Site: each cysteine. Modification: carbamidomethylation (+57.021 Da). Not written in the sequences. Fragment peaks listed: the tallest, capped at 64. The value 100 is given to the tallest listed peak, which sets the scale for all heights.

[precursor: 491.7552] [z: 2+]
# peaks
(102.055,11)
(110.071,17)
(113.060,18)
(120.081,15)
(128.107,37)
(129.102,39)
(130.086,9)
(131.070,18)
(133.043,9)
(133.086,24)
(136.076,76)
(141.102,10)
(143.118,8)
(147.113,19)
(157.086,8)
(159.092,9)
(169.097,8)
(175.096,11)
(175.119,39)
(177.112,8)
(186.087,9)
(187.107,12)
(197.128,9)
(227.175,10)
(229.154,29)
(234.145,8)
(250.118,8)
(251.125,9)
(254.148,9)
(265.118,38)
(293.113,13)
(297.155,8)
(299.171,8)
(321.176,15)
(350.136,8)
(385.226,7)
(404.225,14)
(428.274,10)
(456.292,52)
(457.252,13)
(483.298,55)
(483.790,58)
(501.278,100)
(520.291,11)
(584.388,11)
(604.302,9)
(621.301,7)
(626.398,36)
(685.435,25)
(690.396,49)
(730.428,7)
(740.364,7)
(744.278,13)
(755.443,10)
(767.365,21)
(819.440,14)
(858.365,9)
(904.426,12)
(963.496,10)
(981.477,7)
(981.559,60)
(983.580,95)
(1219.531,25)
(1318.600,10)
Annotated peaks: 175.119 -> y1, 520.291 -> y4, 690.396 -> y6, 819.440 -> y7, 293.113 -> b2, 350.136 -> b3, 456.292 -> y4-CH4SO, 626.398 -> y6-CH4SO, 755.443 -> y7-CH4SO, 265.118 -> a2, 102.055 -> immonium E, 136.076 -> immonium Y
Proposed sequence: YEGLVM[Oxidation]VR
Chance of being right: 99%
Alternative assignments: -
Formula: C43H71N11O13S | Monoisotopic mass: 981.4954 Da | Explained intensity: 27% | Measured neutral mass: 981.496 Da | Order not shown by the fragments: V5-V7

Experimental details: Sample source (organism): Nicotiana benthamiana. enzyme=trypsin. Fragment m/z values are singly charged equivalents where a charge could be assigned, and as recorded otherwise.